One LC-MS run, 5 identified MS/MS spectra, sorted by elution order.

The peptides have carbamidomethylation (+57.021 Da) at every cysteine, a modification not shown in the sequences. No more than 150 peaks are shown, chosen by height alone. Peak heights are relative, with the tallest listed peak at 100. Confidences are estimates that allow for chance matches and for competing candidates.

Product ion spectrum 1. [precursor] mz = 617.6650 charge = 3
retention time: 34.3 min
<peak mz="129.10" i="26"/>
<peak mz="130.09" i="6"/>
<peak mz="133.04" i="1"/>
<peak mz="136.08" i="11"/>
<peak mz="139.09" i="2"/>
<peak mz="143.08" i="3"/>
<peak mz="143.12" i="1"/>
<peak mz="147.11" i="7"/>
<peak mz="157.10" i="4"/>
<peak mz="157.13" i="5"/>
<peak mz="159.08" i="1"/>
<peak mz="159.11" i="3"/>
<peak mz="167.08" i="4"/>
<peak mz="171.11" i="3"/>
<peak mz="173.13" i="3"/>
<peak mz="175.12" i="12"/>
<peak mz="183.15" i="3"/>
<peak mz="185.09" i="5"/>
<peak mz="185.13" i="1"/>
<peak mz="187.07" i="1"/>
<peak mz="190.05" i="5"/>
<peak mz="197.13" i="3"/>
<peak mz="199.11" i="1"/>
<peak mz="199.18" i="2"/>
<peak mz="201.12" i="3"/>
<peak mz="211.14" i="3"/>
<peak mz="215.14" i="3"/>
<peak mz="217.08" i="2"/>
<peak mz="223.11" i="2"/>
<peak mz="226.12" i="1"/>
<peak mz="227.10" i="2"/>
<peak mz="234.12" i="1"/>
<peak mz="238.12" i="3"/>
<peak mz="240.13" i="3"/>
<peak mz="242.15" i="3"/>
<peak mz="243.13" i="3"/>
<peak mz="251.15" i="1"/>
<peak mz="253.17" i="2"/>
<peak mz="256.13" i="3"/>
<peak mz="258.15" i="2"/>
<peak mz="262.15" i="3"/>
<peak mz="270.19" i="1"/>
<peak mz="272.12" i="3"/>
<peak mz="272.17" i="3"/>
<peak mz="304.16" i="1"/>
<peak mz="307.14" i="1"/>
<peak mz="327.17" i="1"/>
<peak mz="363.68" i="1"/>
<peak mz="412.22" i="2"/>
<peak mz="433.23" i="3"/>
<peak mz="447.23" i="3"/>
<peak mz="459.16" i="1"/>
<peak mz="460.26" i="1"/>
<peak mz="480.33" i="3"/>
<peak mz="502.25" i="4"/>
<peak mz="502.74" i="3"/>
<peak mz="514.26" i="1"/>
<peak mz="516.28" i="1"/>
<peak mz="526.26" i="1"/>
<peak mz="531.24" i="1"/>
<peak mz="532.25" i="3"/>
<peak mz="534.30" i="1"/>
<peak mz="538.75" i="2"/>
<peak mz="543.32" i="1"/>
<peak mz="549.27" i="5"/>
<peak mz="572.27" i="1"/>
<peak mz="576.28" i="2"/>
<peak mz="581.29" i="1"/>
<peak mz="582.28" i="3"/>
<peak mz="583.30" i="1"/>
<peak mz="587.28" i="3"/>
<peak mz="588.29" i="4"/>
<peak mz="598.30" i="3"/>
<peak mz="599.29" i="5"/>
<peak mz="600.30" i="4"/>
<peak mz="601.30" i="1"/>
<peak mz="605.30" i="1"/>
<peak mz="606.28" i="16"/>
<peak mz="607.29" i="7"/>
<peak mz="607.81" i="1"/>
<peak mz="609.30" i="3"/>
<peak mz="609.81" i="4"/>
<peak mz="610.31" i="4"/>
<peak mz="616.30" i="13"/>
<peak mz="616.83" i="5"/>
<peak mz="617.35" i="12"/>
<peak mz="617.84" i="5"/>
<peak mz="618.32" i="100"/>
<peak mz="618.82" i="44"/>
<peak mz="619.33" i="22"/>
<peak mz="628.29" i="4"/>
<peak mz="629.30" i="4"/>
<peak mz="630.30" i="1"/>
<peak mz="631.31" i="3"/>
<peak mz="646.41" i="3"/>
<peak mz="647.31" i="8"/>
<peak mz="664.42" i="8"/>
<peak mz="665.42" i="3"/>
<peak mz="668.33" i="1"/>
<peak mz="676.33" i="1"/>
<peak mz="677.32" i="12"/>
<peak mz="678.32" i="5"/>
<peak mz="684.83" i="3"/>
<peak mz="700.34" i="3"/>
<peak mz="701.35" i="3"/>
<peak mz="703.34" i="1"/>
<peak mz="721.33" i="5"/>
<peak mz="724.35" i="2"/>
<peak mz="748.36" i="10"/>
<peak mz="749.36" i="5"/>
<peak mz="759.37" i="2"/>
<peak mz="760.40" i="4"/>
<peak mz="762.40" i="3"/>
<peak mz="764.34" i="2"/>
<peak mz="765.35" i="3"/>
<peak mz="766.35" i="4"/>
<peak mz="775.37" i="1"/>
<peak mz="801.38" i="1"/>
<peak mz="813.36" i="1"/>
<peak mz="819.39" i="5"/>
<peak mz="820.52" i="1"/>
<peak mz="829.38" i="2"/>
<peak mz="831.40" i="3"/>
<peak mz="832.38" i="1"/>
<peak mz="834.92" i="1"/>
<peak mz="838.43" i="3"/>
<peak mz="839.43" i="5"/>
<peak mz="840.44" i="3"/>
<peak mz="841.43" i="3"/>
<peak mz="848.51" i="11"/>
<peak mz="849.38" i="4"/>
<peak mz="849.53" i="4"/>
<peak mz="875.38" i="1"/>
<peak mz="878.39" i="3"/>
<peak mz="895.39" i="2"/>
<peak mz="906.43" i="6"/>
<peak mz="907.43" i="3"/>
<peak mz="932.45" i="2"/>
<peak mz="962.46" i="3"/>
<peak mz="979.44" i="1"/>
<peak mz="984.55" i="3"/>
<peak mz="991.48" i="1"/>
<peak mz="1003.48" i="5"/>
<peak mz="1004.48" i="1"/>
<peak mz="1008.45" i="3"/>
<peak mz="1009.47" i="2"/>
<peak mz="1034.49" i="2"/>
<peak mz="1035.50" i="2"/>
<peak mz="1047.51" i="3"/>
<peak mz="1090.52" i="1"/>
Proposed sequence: LRPLPSPSPSAAAGGTESR
Reliability: 0.99
Runners-up: -
Elemental formula: C78H131N25O27 | Explained intensity: 22%
Ions assigned:
175.12,y1
238.12,int PSA-18
253.17,b2-17
256.13,int PSA
262.15,y2
270.19,b2
272.12,int SPS
327.17,int PSAA
480.33,b4
502.25,y11^2+
502.74,y11^2+ isotope
543.32,b11-18^2+
549.27,y5
606.28,y6
607.29,y6 isotope
646.41,b6-18
664.42,b6
665.42,b6 isotope
677.32,y7
678.32,y7 isotope
748.36,y8
749.36,y8 isotope
801.38,y9-18
819.39,y9
848.51,b8
906.43,y10
907.43,y10 isotope
1003.48,y11
1004.48,y11 isotope
1090.52,y12

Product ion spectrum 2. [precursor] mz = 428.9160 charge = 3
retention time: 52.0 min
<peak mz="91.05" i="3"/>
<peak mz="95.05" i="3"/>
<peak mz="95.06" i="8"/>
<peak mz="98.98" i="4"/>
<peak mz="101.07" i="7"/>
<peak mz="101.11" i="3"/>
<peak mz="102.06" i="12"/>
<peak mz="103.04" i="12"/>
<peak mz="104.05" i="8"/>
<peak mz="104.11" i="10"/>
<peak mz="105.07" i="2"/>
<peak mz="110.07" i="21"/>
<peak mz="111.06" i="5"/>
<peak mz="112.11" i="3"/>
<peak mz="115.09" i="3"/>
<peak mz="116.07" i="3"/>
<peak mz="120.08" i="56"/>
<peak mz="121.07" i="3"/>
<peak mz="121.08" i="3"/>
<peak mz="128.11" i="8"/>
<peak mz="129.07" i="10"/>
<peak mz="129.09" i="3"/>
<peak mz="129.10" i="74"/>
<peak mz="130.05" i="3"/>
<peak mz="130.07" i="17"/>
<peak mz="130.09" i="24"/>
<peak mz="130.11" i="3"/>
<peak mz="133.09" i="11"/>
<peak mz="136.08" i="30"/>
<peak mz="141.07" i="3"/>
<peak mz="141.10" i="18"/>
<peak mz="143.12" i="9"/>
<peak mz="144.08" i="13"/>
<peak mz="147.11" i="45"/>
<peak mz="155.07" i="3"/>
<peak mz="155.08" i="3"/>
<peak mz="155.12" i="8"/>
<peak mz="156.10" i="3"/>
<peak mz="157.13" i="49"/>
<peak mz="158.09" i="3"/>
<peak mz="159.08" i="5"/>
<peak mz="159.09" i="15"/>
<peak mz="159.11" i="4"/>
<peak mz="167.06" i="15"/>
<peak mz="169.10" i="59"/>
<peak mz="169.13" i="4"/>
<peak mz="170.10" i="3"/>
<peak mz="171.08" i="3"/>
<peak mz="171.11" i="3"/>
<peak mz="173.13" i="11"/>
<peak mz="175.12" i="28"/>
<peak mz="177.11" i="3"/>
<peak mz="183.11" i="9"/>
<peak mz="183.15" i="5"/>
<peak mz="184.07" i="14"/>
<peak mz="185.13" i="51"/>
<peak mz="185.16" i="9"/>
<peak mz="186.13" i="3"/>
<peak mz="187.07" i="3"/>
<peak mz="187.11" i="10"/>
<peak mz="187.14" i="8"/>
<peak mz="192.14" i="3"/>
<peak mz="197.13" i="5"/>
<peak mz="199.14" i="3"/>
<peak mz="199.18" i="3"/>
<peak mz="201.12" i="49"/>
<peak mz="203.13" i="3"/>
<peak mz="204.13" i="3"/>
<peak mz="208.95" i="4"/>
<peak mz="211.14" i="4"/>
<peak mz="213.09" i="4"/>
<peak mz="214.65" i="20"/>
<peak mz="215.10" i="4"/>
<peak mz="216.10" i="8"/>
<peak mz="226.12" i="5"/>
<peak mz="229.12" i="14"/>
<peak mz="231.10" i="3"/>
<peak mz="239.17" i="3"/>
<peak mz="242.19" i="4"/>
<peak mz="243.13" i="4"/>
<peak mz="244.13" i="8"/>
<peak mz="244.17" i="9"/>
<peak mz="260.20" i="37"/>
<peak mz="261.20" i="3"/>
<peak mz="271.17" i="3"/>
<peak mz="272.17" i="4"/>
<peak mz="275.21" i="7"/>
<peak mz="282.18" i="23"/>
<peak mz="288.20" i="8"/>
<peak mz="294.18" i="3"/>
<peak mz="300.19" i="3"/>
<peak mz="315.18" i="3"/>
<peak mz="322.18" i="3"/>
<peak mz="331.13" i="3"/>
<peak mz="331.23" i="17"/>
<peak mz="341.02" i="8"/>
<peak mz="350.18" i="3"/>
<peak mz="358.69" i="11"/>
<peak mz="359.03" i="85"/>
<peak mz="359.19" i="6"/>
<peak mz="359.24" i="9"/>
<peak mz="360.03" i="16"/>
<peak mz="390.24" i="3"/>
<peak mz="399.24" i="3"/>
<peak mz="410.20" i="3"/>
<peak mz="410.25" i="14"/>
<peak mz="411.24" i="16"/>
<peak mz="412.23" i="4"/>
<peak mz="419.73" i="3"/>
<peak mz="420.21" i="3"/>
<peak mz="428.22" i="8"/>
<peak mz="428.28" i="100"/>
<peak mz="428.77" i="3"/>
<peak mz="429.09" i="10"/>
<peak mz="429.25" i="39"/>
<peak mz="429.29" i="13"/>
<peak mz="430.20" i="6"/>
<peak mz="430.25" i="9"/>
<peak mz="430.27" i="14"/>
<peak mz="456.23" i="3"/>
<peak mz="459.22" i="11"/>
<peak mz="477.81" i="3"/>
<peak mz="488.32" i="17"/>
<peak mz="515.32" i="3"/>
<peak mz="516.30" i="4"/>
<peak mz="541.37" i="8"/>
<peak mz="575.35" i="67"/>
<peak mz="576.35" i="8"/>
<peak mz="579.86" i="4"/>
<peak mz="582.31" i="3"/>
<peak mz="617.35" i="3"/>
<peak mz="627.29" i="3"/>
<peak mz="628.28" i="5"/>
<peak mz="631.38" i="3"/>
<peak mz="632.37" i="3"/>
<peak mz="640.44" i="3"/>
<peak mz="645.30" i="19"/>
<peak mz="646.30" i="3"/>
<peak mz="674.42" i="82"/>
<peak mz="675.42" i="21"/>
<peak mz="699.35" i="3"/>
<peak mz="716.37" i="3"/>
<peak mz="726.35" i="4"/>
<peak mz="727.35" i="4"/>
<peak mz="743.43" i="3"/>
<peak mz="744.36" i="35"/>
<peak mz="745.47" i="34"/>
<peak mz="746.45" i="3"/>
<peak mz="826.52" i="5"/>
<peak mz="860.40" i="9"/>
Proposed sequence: TNDKWVIPALK
Reliability: 0.99
Runners-up: -
Elemental formula: C60H97N15O16 | Explained intensity: 19%
Ions assigned:
101.11,imm K
129.10,y1-18
130.09,y1-17
147.11,y1
159.09,imm W
214.65,y4^2+
216.10,b2
242.19,y2-18
260.20,y2
261.20,y2 isotope
331.13,b3
331.23,y3
459.22,b4
477.81,y8^2+
541.37,y5
627.29,b5-18
640.44,y6
645.30,b5
646.30,b5 isotope
716.37,a6
726.35,b6-18
744.36,b6
826.52,y7

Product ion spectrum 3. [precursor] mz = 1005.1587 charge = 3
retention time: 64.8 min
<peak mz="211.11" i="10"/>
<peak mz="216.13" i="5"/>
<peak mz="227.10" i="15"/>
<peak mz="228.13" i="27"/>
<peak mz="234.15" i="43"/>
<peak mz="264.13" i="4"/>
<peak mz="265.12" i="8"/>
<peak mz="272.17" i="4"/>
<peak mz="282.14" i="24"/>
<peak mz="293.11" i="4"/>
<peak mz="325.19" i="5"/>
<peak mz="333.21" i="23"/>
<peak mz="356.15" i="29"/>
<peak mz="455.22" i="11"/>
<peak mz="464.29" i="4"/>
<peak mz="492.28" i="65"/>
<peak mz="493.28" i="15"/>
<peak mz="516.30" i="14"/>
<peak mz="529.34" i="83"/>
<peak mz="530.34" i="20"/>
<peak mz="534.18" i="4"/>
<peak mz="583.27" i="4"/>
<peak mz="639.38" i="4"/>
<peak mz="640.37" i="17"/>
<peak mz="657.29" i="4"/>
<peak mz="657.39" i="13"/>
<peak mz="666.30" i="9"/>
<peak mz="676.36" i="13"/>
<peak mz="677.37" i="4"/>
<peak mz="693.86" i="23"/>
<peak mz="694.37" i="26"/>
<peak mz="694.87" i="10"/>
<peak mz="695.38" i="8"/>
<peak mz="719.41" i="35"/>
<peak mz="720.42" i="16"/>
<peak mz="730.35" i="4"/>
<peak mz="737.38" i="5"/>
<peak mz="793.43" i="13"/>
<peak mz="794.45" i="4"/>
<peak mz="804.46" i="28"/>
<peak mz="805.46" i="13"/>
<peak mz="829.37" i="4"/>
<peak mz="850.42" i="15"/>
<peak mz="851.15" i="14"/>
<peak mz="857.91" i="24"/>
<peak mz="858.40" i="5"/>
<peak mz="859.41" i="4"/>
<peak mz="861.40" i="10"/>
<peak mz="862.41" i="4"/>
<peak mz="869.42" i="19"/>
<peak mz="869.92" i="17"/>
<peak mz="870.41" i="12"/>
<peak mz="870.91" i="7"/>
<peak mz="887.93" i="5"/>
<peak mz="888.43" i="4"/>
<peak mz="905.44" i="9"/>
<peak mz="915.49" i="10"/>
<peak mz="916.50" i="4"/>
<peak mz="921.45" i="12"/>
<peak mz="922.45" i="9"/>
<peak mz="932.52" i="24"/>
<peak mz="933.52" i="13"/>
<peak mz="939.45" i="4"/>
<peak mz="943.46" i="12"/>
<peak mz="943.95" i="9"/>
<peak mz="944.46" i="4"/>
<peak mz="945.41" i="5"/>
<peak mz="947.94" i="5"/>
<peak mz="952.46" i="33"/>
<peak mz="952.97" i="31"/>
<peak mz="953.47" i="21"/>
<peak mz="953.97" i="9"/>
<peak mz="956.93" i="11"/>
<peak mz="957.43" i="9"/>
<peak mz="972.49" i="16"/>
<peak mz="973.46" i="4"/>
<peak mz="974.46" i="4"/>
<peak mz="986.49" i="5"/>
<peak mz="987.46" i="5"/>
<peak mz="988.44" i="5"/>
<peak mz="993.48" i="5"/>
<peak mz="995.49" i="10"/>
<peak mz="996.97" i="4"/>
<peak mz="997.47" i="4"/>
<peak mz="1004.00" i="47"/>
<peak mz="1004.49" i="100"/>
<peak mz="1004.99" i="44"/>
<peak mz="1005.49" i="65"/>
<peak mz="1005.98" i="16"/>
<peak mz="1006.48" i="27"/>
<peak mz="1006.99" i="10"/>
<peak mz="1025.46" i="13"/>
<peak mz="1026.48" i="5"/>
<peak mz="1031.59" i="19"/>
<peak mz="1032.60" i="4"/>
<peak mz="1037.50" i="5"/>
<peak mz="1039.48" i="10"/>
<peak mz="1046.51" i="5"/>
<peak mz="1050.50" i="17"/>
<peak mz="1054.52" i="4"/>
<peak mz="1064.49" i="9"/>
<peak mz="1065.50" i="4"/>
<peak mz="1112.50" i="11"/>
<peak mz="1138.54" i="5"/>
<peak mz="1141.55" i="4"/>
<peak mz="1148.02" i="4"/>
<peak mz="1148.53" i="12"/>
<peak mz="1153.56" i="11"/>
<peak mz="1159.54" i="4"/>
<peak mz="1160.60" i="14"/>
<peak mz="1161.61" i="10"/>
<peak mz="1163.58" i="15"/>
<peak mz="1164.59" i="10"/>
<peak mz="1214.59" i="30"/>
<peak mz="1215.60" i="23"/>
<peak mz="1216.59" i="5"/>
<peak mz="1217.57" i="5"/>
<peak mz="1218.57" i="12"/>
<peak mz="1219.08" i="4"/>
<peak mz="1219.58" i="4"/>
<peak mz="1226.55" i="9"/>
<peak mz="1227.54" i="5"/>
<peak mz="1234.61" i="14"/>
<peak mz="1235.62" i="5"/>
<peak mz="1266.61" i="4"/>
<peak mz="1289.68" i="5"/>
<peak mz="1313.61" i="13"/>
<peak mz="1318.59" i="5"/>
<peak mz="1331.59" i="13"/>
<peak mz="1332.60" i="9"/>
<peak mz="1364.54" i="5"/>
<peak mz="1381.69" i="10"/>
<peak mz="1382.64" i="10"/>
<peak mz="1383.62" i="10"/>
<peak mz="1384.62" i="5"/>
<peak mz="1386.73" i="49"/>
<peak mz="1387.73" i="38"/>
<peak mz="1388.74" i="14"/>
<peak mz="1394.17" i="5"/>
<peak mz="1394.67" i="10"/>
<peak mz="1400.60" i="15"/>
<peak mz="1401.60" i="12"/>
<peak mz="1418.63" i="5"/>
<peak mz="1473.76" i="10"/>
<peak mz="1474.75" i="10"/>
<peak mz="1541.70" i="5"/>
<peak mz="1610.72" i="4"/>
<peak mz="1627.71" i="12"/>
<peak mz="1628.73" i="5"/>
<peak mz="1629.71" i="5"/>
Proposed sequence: VQPPSPLPSSM(ox)DSNSSPEEVQFQPVVSK
Reliability: 0.90
Runners-up: -
Elemental formula: C130H205N33O47S | Explained intensity: 39%
Ions assigned:
211.11,b2-17
216.13,y2-18
228.13,b2
234.15,y2
264.13,int PPS-18
282.14,int PPS
325.19,b3
333.21,y3
356.15,int PEE
455.22,int PEEV
492.28,int PPSPL
493.28,int PPSPL isotope
516.30,y9^2+
529.34,y5
530.34,y5 isotope
534.18,int PSSM(ox)D
583.27,int PEEVQ
639.38,y6-18
640.37,y6-17
657.39,y6
693.86,y12^2+
694.37,y12^2+ isotope
694.87,y12^2+ 2nd isotope
719.41,b7
720.42,b7 isotope
737.38,y13^2+
804.46,y7
805.46,y7 isotope
915.49,y8-17
916.50,y8-17 isotope
932.52,y8
933.52,y8 isotope
1031.59,y9
1148.02,y21^2+
1289.68,y11
1386.73,y12
1387.73,y12 isotope
1388.74,y12 2nd isotope
1473.76,y13
1610.72,b16-17
1627.71,b16

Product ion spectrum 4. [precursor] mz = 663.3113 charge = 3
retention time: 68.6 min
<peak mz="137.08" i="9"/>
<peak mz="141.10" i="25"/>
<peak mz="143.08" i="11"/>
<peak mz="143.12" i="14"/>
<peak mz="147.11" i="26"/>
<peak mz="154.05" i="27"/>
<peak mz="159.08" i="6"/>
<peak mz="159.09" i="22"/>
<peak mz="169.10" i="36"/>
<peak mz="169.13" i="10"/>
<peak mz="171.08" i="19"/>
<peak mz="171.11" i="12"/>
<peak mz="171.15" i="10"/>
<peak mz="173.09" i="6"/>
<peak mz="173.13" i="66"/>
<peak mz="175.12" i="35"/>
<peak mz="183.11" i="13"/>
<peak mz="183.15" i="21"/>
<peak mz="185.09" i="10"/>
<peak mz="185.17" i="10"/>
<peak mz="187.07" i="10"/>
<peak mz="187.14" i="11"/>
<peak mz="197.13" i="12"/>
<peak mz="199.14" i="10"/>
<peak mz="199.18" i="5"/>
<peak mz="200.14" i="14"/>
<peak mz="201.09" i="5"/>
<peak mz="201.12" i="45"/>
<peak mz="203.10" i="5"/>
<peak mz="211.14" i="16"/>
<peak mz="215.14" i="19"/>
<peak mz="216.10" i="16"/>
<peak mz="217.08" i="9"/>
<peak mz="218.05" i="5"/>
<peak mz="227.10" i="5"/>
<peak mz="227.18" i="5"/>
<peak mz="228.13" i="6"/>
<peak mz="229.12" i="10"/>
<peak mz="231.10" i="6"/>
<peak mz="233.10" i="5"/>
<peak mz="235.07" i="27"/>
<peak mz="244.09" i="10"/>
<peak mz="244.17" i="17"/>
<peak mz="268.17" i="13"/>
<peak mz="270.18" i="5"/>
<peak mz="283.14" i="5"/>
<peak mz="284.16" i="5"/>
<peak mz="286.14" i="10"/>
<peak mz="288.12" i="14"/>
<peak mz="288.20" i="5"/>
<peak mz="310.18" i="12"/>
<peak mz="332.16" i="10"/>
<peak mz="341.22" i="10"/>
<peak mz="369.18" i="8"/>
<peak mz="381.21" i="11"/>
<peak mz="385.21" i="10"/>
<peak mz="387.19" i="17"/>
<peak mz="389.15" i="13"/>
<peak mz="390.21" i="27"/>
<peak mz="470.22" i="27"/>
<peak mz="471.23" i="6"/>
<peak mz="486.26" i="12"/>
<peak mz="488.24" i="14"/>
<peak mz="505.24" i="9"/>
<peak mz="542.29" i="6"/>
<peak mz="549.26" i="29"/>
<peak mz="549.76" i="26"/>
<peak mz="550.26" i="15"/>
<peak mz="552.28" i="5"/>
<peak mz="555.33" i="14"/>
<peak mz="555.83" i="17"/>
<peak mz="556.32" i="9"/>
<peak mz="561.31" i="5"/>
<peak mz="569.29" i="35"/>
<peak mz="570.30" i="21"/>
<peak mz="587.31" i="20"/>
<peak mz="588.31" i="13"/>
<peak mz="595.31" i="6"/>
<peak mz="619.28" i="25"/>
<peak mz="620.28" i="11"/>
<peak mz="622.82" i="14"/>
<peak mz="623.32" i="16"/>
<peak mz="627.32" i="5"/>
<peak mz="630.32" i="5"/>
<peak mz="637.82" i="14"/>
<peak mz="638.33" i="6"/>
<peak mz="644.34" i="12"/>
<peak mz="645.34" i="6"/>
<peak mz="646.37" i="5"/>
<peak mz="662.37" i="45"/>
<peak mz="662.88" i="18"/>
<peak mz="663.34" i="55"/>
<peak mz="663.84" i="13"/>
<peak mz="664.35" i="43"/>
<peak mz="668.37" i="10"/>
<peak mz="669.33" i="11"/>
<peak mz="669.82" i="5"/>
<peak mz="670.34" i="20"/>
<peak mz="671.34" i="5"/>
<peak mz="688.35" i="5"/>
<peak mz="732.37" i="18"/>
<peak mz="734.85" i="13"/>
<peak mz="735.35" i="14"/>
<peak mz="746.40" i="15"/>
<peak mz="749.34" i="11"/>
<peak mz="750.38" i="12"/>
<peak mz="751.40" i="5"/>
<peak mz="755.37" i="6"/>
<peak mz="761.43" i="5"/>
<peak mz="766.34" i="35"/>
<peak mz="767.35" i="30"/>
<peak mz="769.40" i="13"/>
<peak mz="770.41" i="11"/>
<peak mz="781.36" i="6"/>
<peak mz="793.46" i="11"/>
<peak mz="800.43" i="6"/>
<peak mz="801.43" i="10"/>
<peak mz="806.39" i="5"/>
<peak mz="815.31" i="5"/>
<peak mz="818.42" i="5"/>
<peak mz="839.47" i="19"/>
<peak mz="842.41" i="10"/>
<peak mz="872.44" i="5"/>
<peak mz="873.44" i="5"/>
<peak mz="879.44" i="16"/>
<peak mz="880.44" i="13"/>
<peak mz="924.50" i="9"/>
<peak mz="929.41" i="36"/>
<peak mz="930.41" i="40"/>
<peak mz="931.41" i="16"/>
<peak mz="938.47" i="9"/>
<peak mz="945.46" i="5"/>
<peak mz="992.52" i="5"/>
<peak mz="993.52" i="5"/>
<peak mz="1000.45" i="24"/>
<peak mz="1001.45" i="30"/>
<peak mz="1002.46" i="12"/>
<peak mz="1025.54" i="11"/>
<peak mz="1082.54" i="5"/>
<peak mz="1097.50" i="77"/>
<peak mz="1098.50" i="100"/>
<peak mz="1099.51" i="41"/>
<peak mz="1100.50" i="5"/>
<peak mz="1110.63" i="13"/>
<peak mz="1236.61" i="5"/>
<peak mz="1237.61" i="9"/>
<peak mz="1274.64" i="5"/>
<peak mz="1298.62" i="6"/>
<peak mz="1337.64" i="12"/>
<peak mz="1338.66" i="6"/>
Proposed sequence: SM(ox)ATIMTDEIFHDVAYK
Reliability: 0.90
Runners-up: -
Elemental formula: C87H134N20O29S2 | Explained intensity: 10%
Ions assigned:
147.11,y1
171.08,b2-64
235.07,b2
310.18,y2
381.21,y3
389.15,b4-18
552.28,y9-18^2+
595.31,y5
669.33,y11^2+
732.37,y6
734.85,y12^2+
735.35,y12^2+ isotope
879.44,y7
880.44,y7 isotope
992.52,y8
993.52,y8 isotope
1236.61,y10
1337.64,y11

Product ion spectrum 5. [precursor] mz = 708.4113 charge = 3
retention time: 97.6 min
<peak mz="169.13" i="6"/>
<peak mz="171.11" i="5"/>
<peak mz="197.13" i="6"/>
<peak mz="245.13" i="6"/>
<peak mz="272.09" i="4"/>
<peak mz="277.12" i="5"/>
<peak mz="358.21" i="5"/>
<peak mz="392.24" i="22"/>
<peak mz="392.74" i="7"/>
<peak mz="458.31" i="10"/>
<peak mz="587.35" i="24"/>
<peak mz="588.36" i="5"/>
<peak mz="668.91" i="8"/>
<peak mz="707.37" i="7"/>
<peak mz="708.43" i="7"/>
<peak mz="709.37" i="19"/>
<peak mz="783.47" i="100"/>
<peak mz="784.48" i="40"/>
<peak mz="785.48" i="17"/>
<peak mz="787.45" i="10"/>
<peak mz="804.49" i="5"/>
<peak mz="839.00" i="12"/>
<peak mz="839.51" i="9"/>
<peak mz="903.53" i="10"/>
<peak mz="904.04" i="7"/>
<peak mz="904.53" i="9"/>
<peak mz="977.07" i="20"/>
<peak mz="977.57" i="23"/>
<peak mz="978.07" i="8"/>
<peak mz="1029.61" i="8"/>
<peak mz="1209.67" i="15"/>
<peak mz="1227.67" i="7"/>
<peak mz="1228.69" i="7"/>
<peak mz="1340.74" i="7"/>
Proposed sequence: GIFEALRPLETLPVEGLIR
Reliability: 0.90
Runners-up: -
Elemental formula: C98H163N25O27 | Explained intensity: 83%
Ions assigned:
169.13,int PV-28
171.11,b2
197.13,int PV
277.12,int FE
392.24,y7^2+
392.74,y7^2+ isotope
458.31,y4
587.35,y5
588.36,y5 isotope
668.91,y12^2+
783.47,y7
784.48,y7 isotope
785.48,y7 2nd isotope
787.45,b7
839.00,y15^2+
839.51,y15^2+ isotope
903.53,y16^2+
904.04,y16^2+ isotope
977.07,y17^2+
977.57,y17^2+ isotope
978.07,y17^2+ 2nd isotope
1209.67,b11-18
1227.67,b11
1340.74,b12

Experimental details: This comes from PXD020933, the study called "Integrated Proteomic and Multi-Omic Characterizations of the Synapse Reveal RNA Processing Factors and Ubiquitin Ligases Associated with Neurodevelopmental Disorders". The study covers Homo sapiens and Mus musculus. Conditions of this sample: strain: hiPSC-derived induced neurons; material: induced neurons; time: 3 weeks; extract: postsynaptic density fraction. Enzyme used for proteolysis: trypsin. How were the spectra acquired? On Q Exactive, using HCD.